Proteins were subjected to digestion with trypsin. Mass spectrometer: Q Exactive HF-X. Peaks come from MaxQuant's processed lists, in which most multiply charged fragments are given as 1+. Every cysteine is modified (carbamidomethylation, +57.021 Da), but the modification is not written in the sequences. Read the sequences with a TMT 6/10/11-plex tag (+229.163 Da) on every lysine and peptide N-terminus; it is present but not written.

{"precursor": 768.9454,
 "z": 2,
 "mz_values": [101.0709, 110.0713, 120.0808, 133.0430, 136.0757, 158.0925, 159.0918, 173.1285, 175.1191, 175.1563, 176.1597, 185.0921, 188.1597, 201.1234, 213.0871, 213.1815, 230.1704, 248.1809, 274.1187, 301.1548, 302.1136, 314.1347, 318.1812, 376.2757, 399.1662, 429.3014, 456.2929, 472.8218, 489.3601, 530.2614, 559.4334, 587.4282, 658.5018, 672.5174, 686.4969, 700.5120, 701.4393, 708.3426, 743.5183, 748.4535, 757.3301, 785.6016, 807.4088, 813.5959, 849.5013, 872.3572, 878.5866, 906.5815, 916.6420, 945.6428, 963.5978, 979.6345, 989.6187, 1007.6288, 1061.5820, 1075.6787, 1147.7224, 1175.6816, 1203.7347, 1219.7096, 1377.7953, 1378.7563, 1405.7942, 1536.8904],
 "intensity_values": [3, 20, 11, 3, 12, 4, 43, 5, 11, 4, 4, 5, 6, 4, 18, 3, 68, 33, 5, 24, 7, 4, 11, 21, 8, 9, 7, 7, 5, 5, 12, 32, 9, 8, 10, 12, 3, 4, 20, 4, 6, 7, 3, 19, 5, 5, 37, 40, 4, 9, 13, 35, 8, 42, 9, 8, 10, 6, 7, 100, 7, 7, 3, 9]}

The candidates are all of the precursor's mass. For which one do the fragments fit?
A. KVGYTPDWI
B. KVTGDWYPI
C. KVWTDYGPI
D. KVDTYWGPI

KVGYTPDWI, listed as A.

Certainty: high
Identified fragments:
* 136.0757 = Imm-Y
* 159.0918 = Imm-W
* 230.1704 = cleaved tag
* 314.1347 = TPD internal
* 318.1812 = y2
* 399.1662 = PDW internal
* 530.2614 = y4
* 559.4334 = a1
* 587.4282 = b1
* 658.5018 = a2
* 686.4969 = b2
* 743.5183 = b3
* 878.5866 = a4
* 906.5815 = b4
* 979.6345 = a5
* 989.6187 = b5-H2O
* 1007.6288 = b5
* 1219.7096 = b7
* 1377.7953 = a8
* 1405.7942 = b8
* 1536.8904 = precursor